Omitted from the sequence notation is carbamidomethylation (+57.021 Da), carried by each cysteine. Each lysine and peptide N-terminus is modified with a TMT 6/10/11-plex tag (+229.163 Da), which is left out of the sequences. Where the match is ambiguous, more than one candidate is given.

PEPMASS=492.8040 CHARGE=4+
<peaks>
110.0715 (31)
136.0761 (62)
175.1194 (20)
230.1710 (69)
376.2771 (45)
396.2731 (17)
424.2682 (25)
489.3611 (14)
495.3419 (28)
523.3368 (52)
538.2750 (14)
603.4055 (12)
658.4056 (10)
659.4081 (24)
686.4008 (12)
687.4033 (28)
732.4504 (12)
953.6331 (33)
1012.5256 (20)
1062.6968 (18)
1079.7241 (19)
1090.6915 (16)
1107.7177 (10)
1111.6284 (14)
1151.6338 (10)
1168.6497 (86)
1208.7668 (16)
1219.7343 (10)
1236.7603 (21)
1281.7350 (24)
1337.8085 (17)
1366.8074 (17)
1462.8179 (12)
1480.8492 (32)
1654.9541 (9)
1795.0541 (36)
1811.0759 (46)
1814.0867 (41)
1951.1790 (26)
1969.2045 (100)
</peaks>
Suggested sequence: RLNKHEENLK (confidence 0.99)
Calculated mass: 1967.1885 Da | Precursor mass error: -0.8 ppm | Bonds covered: 5 of 9 | Protein: Large ribosomal subunit protein uL29 (RPL35, P42766) | Residues: 94-103 | Taxon: Homo sapiens | Observed mass: 1967.187 Da | Order taken from the database: R1-H5
Fragment annotation:
  110.0715 imm(H)
  230.1710 tag ion
  376.2771 y(1)
  489.3611 y(2)
  603.4055 y(3)
  732.4504 y(4)
  953.6331 b(4)-NH3
  1079.7241 a(5)
  1090.6915 b(5)-NH3
  1107.7177 b(5)
  1208.7668 a(6)
  1219.7343 b(6)-NH3
  1236.7603 b(6)
  1337.8085 y(7)-H2O
  1462.8179 b(8)-NH3

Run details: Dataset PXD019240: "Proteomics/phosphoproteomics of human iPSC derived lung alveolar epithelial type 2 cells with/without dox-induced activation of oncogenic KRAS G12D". The material is from Homo sapiens. Experimental condition: strain: iPSC line with NKX2-1 GFP and SFTPC tdTomato reporters; material: iPSC-derived alveolar epithelial type 2 cells; genotype: doxycycline-inducible KRAS G12D in AAVS1; extract: whole proteome; tmt mix: doxycycline vs vehicle. Protease used: trypsin. MS used: Q Exactive HF-X. The software merged each recognised isotope cluster into one peak at charge 1.